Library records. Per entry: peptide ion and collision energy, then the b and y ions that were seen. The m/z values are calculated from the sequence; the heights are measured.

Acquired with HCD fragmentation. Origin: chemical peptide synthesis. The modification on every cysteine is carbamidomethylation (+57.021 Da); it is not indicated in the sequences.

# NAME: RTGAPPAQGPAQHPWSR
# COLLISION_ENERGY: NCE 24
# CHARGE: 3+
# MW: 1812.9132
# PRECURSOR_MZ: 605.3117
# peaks
545.283  1.00 (y4)
518.260  0.67 (y9++)
635.326  0.67 (b13++)
489.749  0.33 (y8++)
651.357  0.33 (b7)
779.416  0.33 (b8)
836.437  0.33 (b9)

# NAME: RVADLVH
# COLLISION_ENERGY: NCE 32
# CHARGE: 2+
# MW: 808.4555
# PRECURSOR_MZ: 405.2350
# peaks
156.077  1.00 (y1)
442.241  0.61 (b4)
555.325  0.40 (b5)
654.393  0.21 (b6)
255.145  0.05 (y2)
327.214  0.01 (b3)

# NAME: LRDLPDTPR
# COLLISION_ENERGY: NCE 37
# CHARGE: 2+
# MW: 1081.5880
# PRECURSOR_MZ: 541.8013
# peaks
710.383  1.00 (b6)
373.219  0.86 (y3)
585.299  0.34 (y5)
175.119  0.31 (y1)
385.219  0.29 (b3)
698.383  0.25 (y6)
813.410  0.21 (y7)
272.172  0.16 (y2)
498.303  0.14 (b4)
811.431  0.13 (b7)
270.192  0.11 (b2)
485.259  0.06 (y8++)
488.246  0.03 (y4)
293.153  0.02 (y5++)
908.484  0.02 (b8)
298.182  0.01 (b5++)
595.356  0.01 (b5)

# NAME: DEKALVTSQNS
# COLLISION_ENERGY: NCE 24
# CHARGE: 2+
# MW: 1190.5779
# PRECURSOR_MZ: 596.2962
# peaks
656.361  1.00 (b6)
536.231  0.58 (y5)
557.293  0.44 (b5)
220.093  0.39 (y2)
757.409  0.35 (b7)
972.500  0.26 (b9)
635.299  0.24 (y6)
435.183  0.23 (y4)
543.775  0.23 (b10++)
444.209  0.15 (b4)
348.151  0.14 (y3)
844.441  0.10 (b8)
245.077  0.07 (b2)
373.172  0.06 (b3)
486.753  0.06 (b9++)
819.421  0.05 (y8)
748.384  0.04 (y7)
947.516  0.04 (y9)
106.050  0.03 (y1)
379.208  0.03 (b7++)
422.724  0.02 (b8++)

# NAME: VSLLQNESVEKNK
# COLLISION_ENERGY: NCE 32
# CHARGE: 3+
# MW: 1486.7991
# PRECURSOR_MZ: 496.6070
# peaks
694.873  1.00 (y12++)
594.815  0.99 (y10++)
947.479  0.63 (y8)
651.357  0.55 (y11++)
704.394  0.47 (y6)
538.273  0.45 (y9++)
187.108  0.43 (b2)
518.293  0.31 (y4)
261.156  0.28 (y2)
1075.538  0.27 (y9)
389.251  0.26 (y3)
833.436  0.21 (y7)
617.362  0.18 (y5)
1188.622  0.12 (y10)
147.113  0.11 (y1)
474.243  0.11 (y8++)
300.192  0.07 (b3)
352.701  0.05 (y6++)
413.276  0.04 (b4)
417.222  0.02 (y7++)
541.334  0.02 (b5)
655.377  0.02 (b6)

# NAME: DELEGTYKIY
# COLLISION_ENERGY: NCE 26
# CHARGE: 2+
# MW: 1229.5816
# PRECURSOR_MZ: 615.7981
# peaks
245.077  1.00 (b2)
182.081  0.72 (y1)
744.393  0.67 (y6)
873.435  0.56 (y7)
1049.515  0.56 (b9)
358.161  0.36 (b3)
986.519  0.28 (y8)
295.165  0.20 (y2)
936.431  0.18 (b8)
423.260  0.13 (y3)
808.336  0.13 (b7)
487.203  0.12 (b4)
586.324  0.12 (y4)
493.763  0.11 (y8++)
468.719  0.08 (b8++)
645.273  0.08 (b6)
687.371  0.08 (y5)

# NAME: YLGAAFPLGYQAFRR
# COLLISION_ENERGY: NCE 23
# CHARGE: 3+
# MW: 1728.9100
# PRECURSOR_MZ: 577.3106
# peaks
727.389  1.00 (y13++)
277.155  0.13 (b2)
663.359  0.10 (y11++)
783.931  0.07 (y14++)
627.841  0.05 (y10++)
554.307  0.04 (y9++)
698.878  0.04 (y12++)
334.176  0.03 (b3)
405.213  0.01 (b4)

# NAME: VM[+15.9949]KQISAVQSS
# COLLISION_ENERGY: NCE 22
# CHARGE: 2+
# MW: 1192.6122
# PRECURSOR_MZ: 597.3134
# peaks
501.276  1.00 (b9++)
544.792  0.75 (b10++)
321.140  0.63 (y3)
873.486  0.59 (b8)
947.516  0.55 (y9)
774.418  0.50 (b7)
616.349  0.44 (b5)
420.209  0.38 (y4)
247.111  0.36 (b2)
578.278  0.31 (y6)
193.082  0.22 (y2)
547.779  0.19 (y10++)
703.381  0.19 (b6)
691.362  0.17 (y7)
1001.545  0.17 (b9)
503.265  0.15 (b4)
491.246  0.12 (y5)
437.247  0.11 (b8++)
375.206  0.07 (b3)
819.421  0.07 (y8)
106.050  0.04 (y1)
1094.551  0.03 (y10)
387.713  0.02 (b7++)

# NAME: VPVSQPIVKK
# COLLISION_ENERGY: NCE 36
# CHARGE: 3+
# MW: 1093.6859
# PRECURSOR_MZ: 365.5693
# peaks
197.128  1.00 (b2)
275.208  0.99 (y2)
374.276  0.88 (y3)
584.413  0.87 (y5)
147.113  0.53 (y1)
799.504  0.26 (y7)
487.360  0.21 (y4)
292.710  0.14 (y5++)
400.255  0.14 (y7++)
296.197  0.11 (b3)
383.229  0.11 (b4)
511.287  0.09 (b5)
898.572  0.06 (y8)
187.642  0.01 (y3++)

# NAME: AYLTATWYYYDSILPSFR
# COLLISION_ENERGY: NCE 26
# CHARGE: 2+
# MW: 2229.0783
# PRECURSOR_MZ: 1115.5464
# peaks
506.272  1.00 (y4)
1260.626  0.41 (y10)
1423.689  0.37 (y11)
619.356  0.34 (y5)
1097.563  0.28 (y9)
934.499  0.17 (y8)
1609.769  0.15 (y12)
819.472  0.14 (y7)
235.108  0.09 (b2)
621.324  0.09 (b6)
1710.816  0.09 (y13)
449.239  0.08 (b4)
348.192  0.07 (b3)
520.277  0.07 (b5)
807.404  0.07 (b7)
970.467  0.07 (b8)
732.440  0.05 (y6)
1133.530  0.05 (b9)
175.119  0.03 (y1)
409.219  0.03 (y3)
322.187  0.02 (y2)
1296.594  0.02 (b10)
1411.620  0.02 (b11)
1781.853  0.02 (y14)

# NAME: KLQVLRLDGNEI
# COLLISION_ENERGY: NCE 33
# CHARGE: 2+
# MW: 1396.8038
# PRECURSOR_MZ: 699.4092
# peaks
1156.632  1.00 (y10)
633.862  0.51 (b11++)
1028.573  0.51 (y9)
1269.716  0.51 (y11)
929.505  0.45 (y8)
242.186  0.29 (b2)
483.808  0.27 (b8++)
569.341  0.27 (b10++)
816.421  0.26 (y7)
370.245  0.20 (b3)
966.609  0.16 (b8)
1137.674  0.16 (b10)
132.102  0.12 (y1)
469.313  0.12 (b4)
738.498  0.12 (b6)
1266.716  0.10 (b11)
582.397  0.06 (b5)
1023.631  0.06 (b9)
261.145  0.04 (y2)
851.583  0.04 (b7)
432.209  0.02 (y4)
512.319  0.02 (b9++)

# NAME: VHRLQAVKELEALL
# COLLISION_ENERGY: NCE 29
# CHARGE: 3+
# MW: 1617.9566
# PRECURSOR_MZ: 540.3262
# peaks
687.896  1.00 (b12++)
132.102  0.65 (y1)
744.438  0.40 (b13++)
804.484  0.28 (b7)
245.186  0.25 (y2)
652.378  0.19 (b11++)
587.856  0.13 (b10++)
531.314  0.11 (b9++)
237.135  0.10 (b2)
634.378  0.10 (b5)
705.415  0.08 (b6)
393.236  0.06 (b3)
353.211  0.05 (b6++)
506.320  0.04 (b4)
317.693  0.03 (b5++)
402.746  0.03 (b7++)
466.793  0.03 (b8++)
760.451  0.03 (y13++)
932.579  0.03 (b8)
691.922  0.02 (y12++)
1061.621  0.02 (b9)
316.223  0.01 (y3)